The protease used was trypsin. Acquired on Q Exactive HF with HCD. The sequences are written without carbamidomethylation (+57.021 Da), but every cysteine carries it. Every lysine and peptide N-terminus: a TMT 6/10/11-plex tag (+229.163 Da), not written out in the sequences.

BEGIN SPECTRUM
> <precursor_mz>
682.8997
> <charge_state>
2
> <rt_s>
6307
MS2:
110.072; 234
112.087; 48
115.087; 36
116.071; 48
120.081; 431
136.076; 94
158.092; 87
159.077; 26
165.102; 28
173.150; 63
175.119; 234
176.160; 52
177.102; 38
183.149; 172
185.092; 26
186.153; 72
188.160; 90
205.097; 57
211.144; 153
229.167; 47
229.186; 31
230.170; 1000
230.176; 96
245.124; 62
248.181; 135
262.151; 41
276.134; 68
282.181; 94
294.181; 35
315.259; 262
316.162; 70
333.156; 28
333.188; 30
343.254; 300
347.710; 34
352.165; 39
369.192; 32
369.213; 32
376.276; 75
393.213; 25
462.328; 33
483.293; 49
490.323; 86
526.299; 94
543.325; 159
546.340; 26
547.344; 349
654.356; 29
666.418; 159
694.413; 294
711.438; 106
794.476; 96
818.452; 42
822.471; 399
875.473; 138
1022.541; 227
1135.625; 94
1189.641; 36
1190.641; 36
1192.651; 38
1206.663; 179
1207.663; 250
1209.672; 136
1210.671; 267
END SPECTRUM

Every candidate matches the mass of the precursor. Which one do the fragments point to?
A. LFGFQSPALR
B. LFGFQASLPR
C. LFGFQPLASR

Which one? C, LFGFQPLASR. For the b and y ions, the match counts are 10 for A, 10 for B and 12 for C.

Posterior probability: 99%
Matched peaks: 112.087 [imm(R-NH3)] | 120.081 [imm(F)] | 158.092 [y1-NH3] | 159.077 [int(AS)] | 175.119 [y1] | 177.102 [int(FG-CO)] | 183.149 [int(PL-CO)] | 205.097 [int(FG)] | 211.144 [int(PL)] | 230.170 [intact tag] | 245.124 [y2-NH3] | 262.151 [y2] | 276.134 [int(FQ)] | 282.181 [int(PLA)] | 315.259 [a1] | 316.162 [y3-NH3] | 333.156 [int(GFQ)] | 333.188 [y3] | 343.254 [b1] | 352.165 [int(FGF)] | 369.213 [int(PLAS)] | 462.328 [a2] | 490.323 [b2] | 526.299 [y5-NH3] | 543.325 [y5] | 547.344 [b3] | 654.356 [y6-NH3] | 666.418 [a4] | 694.413 [b4] | 794.476 [a5] | 818.452 [y7] | 822.471 [b5] | 875.473 [y8] | 1022.541 [y9]